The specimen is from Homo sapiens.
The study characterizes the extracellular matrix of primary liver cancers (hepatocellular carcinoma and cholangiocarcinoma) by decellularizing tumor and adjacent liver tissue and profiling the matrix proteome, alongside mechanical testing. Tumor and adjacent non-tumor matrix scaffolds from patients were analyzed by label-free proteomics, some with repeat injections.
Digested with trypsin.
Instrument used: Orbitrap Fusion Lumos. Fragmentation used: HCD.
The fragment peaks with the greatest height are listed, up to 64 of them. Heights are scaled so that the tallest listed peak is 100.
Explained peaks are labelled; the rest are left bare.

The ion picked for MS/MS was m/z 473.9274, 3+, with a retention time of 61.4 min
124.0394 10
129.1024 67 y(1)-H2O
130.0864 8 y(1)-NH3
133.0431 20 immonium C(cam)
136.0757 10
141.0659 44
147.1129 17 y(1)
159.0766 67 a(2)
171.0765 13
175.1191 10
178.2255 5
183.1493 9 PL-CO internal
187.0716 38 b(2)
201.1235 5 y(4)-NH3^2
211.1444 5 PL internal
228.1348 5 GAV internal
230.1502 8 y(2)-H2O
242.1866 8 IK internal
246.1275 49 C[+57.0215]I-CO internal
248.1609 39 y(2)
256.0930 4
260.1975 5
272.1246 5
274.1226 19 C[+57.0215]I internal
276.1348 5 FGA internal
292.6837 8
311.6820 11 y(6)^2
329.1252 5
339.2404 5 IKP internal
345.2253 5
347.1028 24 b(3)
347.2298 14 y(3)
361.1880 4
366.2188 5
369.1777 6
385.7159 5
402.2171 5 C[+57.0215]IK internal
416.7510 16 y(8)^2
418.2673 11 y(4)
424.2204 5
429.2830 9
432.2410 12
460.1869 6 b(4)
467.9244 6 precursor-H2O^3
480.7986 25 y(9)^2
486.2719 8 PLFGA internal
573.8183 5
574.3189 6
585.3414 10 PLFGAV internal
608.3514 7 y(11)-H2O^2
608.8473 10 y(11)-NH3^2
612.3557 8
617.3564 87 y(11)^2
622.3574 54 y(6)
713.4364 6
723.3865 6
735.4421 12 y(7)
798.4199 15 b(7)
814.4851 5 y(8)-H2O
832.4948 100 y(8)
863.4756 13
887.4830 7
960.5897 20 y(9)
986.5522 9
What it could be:
* GQ[+0.9840]C[+57.0215]IKPLFGAVTK 0.98
Chemical formula: C64H106N16O18S | Share of listed intensity explained: 78% | Cleavages seen: 10 of 12 | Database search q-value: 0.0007 | Organism: Homo sapiens | Observed mass: 1418.760 Da | Order not shown by the fragments: G1-Q2, F8-G9